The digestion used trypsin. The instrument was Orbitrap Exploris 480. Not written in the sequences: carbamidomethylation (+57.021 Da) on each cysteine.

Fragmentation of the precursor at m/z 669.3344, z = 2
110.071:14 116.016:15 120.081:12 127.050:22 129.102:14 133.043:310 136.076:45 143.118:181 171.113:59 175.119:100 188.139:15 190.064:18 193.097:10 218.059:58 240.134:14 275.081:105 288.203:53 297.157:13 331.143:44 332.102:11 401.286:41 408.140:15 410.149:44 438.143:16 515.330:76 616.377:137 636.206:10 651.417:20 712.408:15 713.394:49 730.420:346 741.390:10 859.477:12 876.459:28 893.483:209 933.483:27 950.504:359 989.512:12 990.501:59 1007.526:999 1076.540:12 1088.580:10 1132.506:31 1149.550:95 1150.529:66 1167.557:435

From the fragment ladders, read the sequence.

The precursor appears at m/z 669.3344 with charge 2+; its neutral mass is 1336.654 Da.

y ions, from the C-terminus, starting at water plus a proton (19.018):
y1 175.119: +156.101 = R
y2 288.203: +113.084 = L/I
y3 401.286: +113.083 = L/I
y4 515.330: +114.044 = N
y5 616.377: +101.047 = T
y6 730.420: +114.043 = N
y7 893.483: +163.063 = Y
y8 950.504: +57.021 = G
y9 1007.526: +57.022 = G
y10 1167.557: +160.031 = C(+57.02)
Interval from the last y ion to the full peptide (MH+): 170.10 = a gap that may be A + V, or G + L/I (this step gives no order)

b ladder, read from the N-terminal end, beginning with a proton (1.007):
b2 171.113: +170.106 = a gap that may be A + V, or G + L/I (this step gives no order)
b3 331.143: +160.030 = C(+57.02)

Putting the steps together: [gap 170.106]CGGYNTNLLR. This is not a full sequence. L stands for leucine or isoleucine, which have the same mass.

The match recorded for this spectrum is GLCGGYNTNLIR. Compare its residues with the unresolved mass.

GL weighs 170.106, for the gap of 170.106.
The whole peptide comes to 1336.656 Da, against 1336.654 measured.

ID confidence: secure, 99%
Peak labels: 133.043 Imm-C(cam) | 136.076 Imm-Y | 143.118 a2+ | 171.113 b2+ | 175.119 y1+ | 190.064 int(CG-CO) | 218.059 int(CG) | 275.081 int(CGG) | 288.203 y2+ | 331.143 b3+ | 401.286 y3+ | 438.143 int(CGGY) | 515.330 y4+ | 616.377 y5+ | 712.408 y6-H2O+ | 713.394 y6-NH3+ | 730.420 y6+ | 876.459 y7-NH3+ | 893.483 y7+ | 933.483 y8-NH3+ | 950.504 y8+ | 989.512 y9-H2O+ | 990.501 y9-NH3+ | 1007.526 y9+ | 1149.550 y10-H2O+ | 1150.529 y10-NH3+ | 1167.557 y10+